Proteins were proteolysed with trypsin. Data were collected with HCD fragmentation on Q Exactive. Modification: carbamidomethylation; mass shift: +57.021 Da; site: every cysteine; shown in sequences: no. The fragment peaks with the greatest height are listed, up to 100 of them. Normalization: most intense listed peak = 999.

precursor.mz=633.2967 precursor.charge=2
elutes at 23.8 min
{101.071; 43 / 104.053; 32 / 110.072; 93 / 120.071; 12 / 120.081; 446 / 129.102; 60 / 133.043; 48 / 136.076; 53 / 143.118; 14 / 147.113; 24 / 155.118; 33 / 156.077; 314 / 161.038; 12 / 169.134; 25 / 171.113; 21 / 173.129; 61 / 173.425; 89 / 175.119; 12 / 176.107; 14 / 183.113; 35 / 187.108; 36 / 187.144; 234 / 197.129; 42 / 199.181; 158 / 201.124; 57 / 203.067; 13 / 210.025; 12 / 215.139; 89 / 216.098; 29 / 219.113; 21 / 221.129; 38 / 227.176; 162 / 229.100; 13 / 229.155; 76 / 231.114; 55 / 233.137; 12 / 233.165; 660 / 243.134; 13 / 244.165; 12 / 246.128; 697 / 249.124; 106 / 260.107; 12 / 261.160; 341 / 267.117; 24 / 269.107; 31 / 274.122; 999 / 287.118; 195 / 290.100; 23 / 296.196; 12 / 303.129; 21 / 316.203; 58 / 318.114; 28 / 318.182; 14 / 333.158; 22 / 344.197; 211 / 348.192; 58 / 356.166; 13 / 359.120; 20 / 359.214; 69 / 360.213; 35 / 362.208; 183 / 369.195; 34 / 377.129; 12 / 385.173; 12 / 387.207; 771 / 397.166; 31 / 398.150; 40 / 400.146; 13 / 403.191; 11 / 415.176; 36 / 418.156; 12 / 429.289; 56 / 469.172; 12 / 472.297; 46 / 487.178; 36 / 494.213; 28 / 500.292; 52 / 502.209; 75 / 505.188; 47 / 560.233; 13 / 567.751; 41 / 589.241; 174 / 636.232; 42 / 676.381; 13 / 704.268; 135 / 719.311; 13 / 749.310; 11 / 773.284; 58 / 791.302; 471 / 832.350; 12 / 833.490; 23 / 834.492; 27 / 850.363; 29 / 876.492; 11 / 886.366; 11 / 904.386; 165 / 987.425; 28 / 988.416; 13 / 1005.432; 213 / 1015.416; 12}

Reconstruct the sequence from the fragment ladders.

The precursor at m/z 633.2967, charge 2+, has a neutral mass of 1264.579 Da.

The y ions, taken from the C-terminus, build up from water plus a proton (19.018):
y1 156.077: +137.059 = H
y2 287.118: +131.041 = M
y3 415.176: +128.058 = Q
y4 502.209: +87.033 = S
y5 589.241: +87.032 = S
y6 704.268: +115.027 = D
y7 791.302: +87.034 = S
y8 904.386: +113.084 = L/I
y9 1005.432: +101.046 = T
From the last y ion to the intact peptide (MH+): 260.15 = tentatively F + L/I, order unknown

Starting from a proton (1.007), the b series reads from the N-terminus:
b2 261.160: +260.153 = tentatively F + L/I, order unknown
b3 362.208: +101.048 = T

These singly charged ions give only part of the sequence: <260.153>TLSDSSQMH. L = Leu or Ile.

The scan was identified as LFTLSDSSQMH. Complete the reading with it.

260.153 Da is LF, whose residues add up to 260.152.
Peptide mass: 1264.576 Da (calculated).

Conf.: confident, 99%
Assigned peaks:
imm(Q)	101.071
imm(M)	104.053
imm(H)	110.072
imm(F)	120.081
y1	156.077
internal LS-CO	173.129
internal LS-H2O	183.113
internal TL-CO	187.144
internal TL-H2O	197.129
internal LS	201.124
internal SD	203.067
internal TL	215.139
internal SQ	216.098
internal FT-CO	221.129
internal FT-H2O	231.114
a2	233.165
internal FT	249.124
internal QM	260.107
b2	261.160
y2-H2O	269.107
y2	287.118
internal SDS	290.100
internal SSQ	303.129
b3-H2O	344.197
b3	362.208
internal SDSS	377.129
y3-H2O	397.166
y3-NH3	398.150
y3	415.176
internal DSSQ	418.156
y9-H2O++	494.213
y4	502.209
y10-H2O++	567.751
y5	589.241
y6	704.268
y7-H2O	773.284
y7	791.302
y8-H2O	886.366
y8	904.386
y9-H2O	987.425
y9	1005.432